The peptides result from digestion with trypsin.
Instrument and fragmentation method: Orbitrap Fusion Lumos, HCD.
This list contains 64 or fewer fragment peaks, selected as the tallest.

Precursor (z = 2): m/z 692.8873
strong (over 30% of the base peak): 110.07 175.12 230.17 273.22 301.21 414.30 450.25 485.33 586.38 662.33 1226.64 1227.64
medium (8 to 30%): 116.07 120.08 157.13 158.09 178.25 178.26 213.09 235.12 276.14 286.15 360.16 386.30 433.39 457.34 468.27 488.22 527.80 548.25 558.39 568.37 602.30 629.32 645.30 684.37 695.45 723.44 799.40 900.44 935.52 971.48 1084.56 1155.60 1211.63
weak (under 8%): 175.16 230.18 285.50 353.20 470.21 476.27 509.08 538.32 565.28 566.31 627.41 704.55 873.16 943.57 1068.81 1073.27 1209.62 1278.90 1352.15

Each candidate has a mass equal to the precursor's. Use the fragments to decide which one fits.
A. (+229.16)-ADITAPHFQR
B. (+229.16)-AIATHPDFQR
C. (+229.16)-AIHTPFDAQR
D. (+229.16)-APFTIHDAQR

The answer is B. Count of matched b and y ions: 6 for A, 15 for B, 5 for C and 3 for D.

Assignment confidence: 99%
Peak labels: 450.25 y3, 230.17 cleaved tag, 586.38 b4, 301.21 b1, 110.07 imm(H), 175.12 y1, 485.33 b3, 414.30 b2, 273.22 a1, 662.33 y5, 971.48 y8, 213.09 int. PD, 723.44 b5, 1084.56 y9, 695.45 a5, 468.27 b7(2+), 120.08 imm(F), 645.30 y5-NH3, 386.30 a2, 935.52 b7, 558.39 a4, 568.37 b4-H2O, 488.22 int. PDFQ, 900.44 y7, 457.34 a3, 286.15 y2-NH3, 799.40 y6, 235.12 int. HP, 360.16 int. PDF, 276.14 int. FQ, 158.09 y1-NH3, 684.37 precursor-NH3(2+), 548.25 y4-NH3, 565.28 y4